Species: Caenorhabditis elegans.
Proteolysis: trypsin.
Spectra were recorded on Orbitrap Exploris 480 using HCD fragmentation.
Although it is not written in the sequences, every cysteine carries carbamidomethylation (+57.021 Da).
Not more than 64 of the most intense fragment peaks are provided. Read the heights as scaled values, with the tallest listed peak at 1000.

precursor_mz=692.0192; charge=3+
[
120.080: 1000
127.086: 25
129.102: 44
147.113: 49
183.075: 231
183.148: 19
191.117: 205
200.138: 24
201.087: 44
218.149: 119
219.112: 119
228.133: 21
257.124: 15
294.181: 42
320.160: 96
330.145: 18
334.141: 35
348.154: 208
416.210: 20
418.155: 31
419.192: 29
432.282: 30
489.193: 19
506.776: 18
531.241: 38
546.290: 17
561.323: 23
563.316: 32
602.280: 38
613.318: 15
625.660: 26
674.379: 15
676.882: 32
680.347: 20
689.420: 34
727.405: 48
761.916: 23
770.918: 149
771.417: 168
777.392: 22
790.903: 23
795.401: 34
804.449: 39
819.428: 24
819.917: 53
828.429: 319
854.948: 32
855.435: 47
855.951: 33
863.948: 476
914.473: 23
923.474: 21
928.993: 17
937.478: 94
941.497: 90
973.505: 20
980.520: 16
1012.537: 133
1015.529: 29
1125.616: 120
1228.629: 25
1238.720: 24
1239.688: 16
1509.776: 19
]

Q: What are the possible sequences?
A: [Acetyl]-SAFADSTNIIAHDKETIAK
Reliability: 99%
Alternative assignments: -

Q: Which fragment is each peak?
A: y1 = 147.113, y2 = 218.149, y4 = 432.282, y5 = 561.323, y6 = 689.420, y7 = 804.449, y8 = 941.497, y9 = 1012.537, y9(2+) = 506.776, y10 = 1125.616, y10(2+) = 563.316, y11 = 1238.720, y12(2+) = 676.882, y13(2+) = 727.405, y14(2+) = 770.918, y15(2+) = 828.429, y16(2+) = 863.948, y17(2+) = 937.478, b2 = 201.087, b3 = 348.154, b4 = 419.192, y1-H2O = 129.102, y2-H2O = 200.138, y14-H2O(2+) = 761.916, y15-H2O(2+) = 819.428, y15-NH3(2+) = 819.917, y16-H2O(2+) = 854.948, y16-NH3(2+) = 855.435, b2-H2O = 183.075, b3-H2O = 330.145, a3 = 320.160, int. AF-CO = 191.117, int. AF = 219.112, int. NI = 228.133, int. FAD = 334.141, int. STNI = 416.210, int. DSTN = 418.155, immonium F = 120.080, y14(2+) M+1 = 771.417